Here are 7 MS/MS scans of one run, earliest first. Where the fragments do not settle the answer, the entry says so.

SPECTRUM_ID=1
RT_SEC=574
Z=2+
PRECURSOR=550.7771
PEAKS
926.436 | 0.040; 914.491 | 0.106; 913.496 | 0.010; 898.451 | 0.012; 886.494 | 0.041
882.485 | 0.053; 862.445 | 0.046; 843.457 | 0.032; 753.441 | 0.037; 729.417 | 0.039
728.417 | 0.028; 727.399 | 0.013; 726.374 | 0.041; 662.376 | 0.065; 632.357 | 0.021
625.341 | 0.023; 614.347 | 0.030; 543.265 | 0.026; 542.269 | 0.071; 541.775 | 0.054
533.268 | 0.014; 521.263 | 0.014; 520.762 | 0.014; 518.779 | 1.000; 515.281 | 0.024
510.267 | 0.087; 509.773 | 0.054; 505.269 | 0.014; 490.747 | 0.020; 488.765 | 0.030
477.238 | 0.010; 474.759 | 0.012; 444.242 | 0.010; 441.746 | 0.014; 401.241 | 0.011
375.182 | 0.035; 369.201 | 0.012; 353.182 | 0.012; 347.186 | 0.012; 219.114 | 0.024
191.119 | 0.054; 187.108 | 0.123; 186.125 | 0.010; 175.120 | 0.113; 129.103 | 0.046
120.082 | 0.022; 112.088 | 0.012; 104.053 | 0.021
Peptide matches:
1. MSRPM[Oxidation]IGHR: 0.50
Peaks accounted for:
104.05  imm(M)
112.09  imm(R-NH3)
175.12  y1
347.19  a3
369.20  y3
375.18  b3
441.75  y7²⁺
518.78  prec-CH4SO²⁺
541.78  prec-H2O²⁺
542.27  prec-NH3²⁺
662.38  y6-CH4SO
726.37  y6
862.45  b8-CH4SO
926.44  b8

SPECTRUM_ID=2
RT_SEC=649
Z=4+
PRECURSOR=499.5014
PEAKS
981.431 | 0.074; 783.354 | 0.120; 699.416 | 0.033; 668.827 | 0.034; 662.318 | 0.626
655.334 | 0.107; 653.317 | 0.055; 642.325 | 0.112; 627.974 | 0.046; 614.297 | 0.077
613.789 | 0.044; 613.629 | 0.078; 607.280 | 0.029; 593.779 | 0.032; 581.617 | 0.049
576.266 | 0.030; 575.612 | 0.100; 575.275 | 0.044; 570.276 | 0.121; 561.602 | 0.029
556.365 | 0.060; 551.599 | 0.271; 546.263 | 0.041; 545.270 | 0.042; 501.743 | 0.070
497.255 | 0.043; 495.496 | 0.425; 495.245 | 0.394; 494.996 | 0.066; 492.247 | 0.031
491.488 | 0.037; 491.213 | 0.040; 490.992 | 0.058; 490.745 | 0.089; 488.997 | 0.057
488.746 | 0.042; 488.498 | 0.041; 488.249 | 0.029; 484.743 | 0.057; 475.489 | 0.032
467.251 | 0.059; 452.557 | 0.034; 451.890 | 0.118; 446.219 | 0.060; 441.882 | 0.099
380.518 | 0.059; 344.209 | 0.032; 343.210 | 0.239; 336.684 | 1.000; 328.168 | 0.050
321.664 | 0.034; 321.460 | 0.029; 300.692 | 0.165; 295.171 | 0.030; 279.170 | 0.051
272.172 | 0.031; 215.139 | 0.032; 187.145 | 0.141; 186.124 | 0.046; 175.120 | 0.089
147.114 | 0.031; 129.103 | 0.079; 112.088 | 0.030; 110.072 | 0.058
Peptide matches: not identified

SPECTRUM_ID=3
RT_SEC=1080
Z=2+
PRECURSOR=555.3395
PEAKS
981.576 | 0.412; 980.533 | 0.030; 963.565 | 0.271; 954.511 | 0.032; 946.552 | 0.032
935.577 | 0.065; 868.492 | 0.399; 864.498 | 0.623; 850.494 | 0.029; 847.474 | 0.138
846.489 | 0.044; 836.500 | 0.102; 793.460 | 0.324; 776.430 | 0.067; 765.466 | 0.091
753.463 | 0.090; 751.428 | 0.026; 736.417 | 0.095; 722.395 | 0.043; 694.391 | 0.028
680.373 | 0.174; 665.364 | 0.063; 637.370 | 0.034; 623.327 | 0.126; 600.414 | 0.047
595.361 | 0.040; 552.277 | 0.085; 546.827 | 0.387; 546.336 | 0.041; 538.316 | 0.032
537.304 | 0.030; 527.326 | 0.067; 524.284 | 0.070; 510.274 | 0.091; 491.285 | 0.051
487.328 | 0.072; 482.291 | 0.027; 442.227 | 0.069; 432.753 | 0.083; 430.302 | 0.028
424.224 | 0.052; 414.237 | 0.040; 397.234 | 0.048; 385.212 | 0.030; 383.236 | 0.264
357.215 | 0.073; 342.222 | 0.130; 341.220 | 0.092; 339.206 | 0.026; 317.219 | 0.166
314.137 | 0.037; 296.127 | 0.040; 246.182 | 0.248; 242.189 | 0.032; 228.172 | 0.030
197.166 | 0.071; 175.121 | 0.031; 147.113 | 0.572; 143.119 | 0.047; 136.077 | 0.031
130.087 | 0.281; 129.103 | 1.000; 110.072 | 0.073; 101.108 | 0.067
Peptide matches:
1. KIDH[Oxidation]IGIAVK: 0.90
Modified residues: oxidation on H4
Peaks accounted for:
101.11  a1
110.07  imm(H)
129.10  y1-H2O
130.09  y1-NH3
147.11  y1
228.17  y2-H2O
242.19  b2
246.18  y2
317.22  y3
339.21  b3-H2O
341.22  internal-GIAV
357.22  b3
397.23  b7²⁺
430.30  y4
432.75  b8²⁺
482.29  b9²⁺
487.33  y5
491.29  y9²⁺
510.27  b4
546.34  prec-H2O²⁺
546.83  prec-NH3²⁺
600.41  y6
680.37  b6
753.46  y7
765.47  a7
776.43  b7-NH3
793.46  b7
836.50  a8
846.49  b8-H2O
847.47  b8-NH3
864.50  b8
868.49  y8
935.58  a9
946.55  b9-NH3
963.57  b9
981.58  y9

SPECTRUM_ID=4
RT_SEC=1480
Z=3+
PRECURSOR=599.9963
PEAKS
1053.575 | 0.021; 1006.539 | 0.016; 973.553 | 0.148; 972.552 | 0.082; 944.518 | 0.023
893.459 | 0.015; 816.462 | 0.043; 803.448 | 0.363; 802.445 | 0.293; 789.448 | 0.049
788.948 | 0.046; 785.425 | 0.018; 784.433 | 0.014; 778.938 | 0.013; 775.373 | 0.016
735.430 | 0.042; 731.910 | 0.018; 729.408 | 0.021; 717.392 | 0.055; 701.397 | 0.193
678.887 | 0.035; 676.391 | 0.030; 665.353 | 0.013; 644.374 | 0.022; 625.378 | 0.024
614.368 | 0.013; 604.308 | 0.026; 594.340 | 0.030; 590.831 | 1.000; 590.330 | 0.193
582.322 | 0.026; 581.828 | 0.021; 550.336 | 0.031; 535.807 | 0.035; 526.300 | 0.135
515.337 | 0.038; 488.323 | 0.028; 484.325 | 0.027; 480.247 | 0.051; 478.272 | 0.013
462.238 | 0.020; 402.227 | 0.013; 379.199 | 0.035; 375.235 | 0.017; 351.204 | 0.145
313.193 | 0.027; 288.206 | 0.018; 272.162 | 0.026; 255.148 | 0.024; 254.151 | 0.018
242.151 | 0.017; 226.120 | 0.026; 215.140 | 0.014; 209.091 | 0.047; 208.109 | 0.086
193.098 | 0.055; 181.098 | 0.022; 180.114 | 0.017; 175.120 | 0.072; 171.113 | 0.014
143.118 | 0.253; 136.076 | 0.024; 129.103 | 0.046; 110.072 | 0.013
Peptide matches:
1. GYPQGLKGEEIHLLSR via the M+1 peak: 0.90
Modified residues: none
Peaks accounted for:
110.07  imm(H)
136.08  imm(Y)
175.12  y1
193.10  a2
313.19  y5²⁺
375.24  y3
488.32  y4
526.30  y14³⁺
625.38  y5
676.39  y12²⁺
731.91  y13-NH3²⁺
788.95  y14²⁺
789.45  y14²⁺ M+1
1053.58  y9

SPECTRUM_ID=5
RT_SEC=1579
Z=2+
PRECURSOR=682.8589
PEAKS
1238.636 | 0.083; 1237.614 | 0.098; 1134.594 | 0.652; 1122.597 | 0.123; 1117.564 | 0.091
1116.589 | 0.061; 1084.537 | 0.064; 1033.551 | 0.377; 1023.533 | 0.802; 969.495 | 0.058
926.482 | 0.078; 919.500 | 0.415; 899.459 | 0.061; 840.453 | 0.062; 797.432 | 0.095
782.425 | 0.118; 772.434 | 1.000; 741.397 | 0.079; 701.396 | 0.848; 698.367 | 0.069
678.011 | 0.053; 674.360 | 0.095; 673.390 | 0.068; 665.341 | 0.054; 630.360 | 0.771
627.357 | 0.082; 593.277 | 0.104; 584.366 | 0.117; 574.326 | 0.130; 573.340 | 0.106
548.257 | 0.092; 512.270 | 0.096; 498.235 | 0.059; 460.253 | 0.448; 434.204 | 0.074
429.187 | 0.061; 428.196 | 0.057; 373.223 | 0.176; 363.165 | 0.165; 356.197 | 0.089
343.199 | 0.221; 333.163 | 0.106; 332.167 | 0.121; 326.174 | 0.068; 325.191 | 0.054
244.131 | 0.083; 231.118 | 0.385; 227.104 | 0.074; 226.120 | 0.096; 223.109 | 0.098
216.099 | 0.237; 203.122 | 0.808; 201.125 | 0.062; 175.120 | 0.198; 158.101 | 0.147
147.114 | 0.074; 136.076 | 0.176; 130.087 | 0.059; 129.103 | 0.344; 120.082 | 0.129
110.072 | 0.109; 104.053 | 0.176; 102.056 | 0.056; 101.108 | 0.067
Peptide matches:
1. MVTNFAAGISPTR: 0.99
Modified residues: none
Peaks accounted for:
104.05  imm(M)
120.08  imm(F)
175.12  y1
201.13  internal-VT
203.12  a2
216.10  internal-TN
231.12  b2
332.17  b3
356.20  y3-NH3
363.17  internal-TNF
373.22  y3
428.20  b4-H2O
429.19  b4-NH3
434.20  internal-TNFA
460.25  y4
573.34  y5
593.28  b5
630.36  y6
701.40  y7
772.43  y8
919.50  y9
1033.55  y10
1116.59  y11-H2O
1117.56  y11-NH3
1134.59  y11

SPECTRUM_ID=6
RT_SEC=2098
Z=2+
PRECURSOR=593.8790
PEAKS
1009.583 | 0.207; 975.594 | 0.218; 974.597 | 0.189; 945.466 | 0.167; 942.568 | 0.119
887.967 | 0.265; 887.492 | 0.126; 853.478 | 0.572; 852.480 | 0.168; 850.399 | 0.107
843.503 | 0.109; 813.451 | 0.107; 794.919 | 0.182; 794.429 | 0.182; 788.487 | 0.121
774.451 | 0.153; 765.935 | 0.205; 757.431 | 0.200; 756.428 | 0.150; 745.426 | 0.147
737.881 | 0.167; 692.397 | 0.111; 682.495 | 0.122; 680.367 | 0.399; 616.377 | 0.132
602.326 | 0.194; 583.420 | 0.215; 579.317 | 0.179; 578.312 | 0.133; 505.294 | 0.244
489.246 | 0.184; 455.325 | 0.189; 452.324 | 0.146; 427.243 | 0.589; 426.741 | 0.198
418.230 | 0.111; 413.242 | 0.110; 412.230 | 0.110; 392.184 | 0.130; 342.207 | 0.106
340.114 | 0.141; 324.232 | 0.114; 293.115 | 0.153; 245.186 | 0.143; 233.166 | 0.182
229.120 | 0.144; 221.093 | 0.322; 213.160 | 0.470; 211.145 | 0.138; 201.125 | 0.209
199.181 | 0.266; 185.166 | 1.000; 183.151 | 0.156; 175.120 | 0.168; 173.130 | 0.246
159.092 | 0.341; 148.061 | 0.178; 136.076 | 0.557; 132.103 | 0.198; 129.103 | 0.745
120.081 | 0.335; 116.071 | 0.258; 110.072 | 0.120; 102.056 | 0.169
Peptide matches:
1. IVEYVKPILI: 0.99
Modified residues: none
Peaks accounted for:
102.06  imm(E)
132.10  y1
136.08  imm(Y)
185.17  a2
213.16  b2
245.19  y2
324.23  internal-PIL
342.21  b3
392.18  internal-VEY
452.32  internal-KPIL
455.33  y4
583.42  y5
682.50  y6
942.57  b8
974.60  y8
975.59  y8 M+1

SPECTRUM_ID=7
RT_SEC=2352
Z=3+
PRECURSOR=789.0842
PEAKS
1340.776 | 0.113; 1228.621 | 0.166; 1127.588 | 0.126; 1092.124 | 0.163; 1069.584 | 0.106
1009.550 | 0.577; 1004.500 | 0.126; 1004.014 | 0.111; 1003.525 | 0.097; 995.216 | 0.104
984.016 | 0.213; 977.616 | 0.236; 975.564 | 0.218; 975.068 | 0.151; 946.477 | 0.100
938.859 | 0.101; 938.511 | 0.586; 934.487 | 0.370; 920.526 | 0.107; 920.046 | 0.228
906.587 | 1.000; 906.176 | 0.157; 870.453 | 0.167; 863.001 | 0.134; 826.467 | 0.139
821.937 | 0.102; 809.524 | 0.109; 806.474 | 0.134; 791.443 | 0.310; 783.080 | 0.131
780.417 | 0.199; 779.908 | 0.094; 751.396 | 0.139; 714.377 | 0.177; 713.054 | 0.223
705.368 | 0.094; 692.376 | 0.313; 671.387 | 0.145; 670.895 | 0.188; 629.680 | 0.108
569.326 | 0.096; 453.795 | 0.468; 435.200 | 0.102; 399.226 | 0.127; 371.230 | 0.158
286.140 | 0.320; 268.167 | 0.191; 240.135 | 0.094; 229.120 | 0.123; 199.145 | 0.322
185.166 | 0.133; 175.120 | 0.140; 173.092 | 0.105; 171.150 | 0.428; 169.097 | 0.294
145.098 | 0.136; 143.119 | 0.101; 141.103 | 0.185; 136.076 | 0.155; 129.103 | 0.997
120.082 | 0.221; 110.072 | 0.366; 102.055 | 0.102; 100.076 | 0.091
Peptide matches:
1. LDGLVKNSD[Methyl]E[Methyl]EKAFVQEFLR: 0.30
2. LDGLVKNSD[Methyl]EE[Methyl]KAFVQEFLR: 0.30
3. LDGLVK[Methyl]NSDE[Methyl]EKAFVQEFLR: 0.10
4. LDGLVK[Methyl]NSDEE[Methyl]KAFVQEFLR: 0.10
Same sequence; the site is what is uncertain.
Peaks accounted for for the first candidate:
102.06  imm(E)
120.08  imm(F)
175.12  y1
229.12  b2
286.14  b3
371.23  a4
399.23  b4
569.33  y9²⁺
692.38  y5
713.05  y18³⁺
714.38  b13²⁺
751.40  y19³⁺
783.08  prec-H2O³⁺
791.44  y6
934.49  y15²⁺
938.51  y7
984.02  y16²⁺
1009.55  y8
1228.62  b11

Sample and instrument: In terms of species, the sample is from Desulfofundulus sp. TPOSR. Sample conditions: strain: TPOSR (DSM 110707); genome: GCF_011393055.1; material: cells; treatment: lactate (20 mM) as electron donor; time: mid-exponential phase. For digestion, trypsin was used. Data were collected with HCD fragmentation on Orbitrap Exploris 480.